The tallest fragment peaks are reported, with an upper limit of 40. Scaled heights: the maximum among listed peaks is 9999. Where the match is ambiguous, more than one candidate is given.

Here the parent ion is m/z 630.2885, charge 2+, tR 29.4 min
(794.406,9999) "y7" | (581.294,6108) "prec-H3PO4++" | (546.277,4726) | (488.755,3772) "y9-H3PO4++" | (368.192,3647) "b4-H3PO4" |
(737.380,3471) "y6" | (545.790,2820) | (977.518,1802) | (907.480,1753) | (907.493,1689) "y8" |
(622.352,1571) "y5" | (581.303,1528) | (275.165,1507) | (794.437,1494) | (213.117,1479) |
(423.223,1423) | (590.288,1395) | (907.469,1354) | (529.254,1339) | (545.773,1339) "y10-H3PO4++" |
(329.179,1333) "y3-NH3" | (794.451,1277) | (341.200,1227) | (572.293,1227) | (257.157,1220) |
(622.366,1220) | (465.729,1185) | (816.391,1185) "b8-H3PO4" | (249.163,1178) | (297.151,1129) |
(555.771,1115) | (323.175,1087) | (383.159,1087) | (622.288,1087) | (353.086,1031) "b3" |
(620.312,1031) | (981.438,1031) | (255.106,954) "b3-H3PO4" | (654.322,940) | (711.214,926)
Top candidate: ANS(+79.97)LGDLYAQK
Confidence: confident, 99%
Next best: none
PTMs: phosphorylation on S3
Chemical formula: C51H83N14O21P
Calculated monoisotopic mass: 1258.5595 Da
Neutral mass: 1258.562 Da
Residues the ladder does not order: A1-S3, L7-K11

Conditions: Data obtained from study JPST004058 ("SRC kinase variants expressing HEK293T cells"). The biological source of the sample is Homo sapiens. Sample conditions: strain: HEK293T; material: cell lysate; extract: TiO2 phosphopeptide enrichment. Protease: trypsin.